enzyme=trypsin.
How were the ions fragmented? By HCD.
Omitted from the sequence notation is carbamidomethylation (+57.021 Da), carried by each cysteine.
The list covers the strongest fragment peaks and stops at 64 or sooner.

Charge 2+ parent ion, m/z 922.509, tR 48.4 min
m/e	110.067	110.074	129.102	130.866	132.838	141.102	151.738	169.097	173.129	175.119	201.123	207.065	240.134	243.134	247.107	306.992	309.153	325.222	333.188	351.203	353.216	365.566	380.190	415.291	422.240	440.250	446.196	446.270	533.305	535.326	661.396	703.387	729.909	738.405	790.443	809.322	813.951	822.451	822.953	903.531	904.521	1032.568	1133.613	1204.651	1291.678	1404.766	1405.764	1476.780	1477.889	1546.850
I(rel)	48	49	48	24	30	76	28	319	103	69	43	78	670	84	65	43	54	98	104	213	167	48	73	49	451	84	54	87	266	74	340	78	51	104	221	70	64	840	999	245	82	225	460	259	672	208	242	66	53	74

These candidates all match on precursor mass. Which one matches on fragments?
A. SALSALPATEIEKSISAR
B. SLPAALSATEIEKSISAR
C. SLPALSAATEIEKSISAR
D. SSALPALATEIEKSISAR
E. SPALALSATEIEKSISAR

SLPAALSATEIEKSISAR, choice B. b and y ion matches: 10 for A, 17 for B, 14 for C, 10 for D and 14 for E.

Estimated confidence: 99%
Marked peaks: y16++ isotope at 822.95 | y16++ at 822.45 | y12+ at 1291.68 | internal PAA at 240.13 | y10+ at 1133.61 | b5-H2O+ at 422.24 | y6+ at 661.40 | internal PA at 169.10 | y5+ at 533.31 | y11+ at 1204.65 | y8+ at 903.53 | y13+ isotope at 1405.76 | y9+ at 1032.57 | y7+ at 790.44 | b4-H2O+ at 351.20 | y13+ at 1404.77 | internal LPAA at 353.22 | y14++ at 738.41 | y3+ at 333.19 | a2+ at 173.13 | y4+ at 446.27 | b5+ at 440.25 | internal EI at 243.13 | internal PA-CO at 141.10 | b6-H2O+ at 535.33 | y15+ at 1546.85 | y1+ at 175.12 | b2+ at 201.12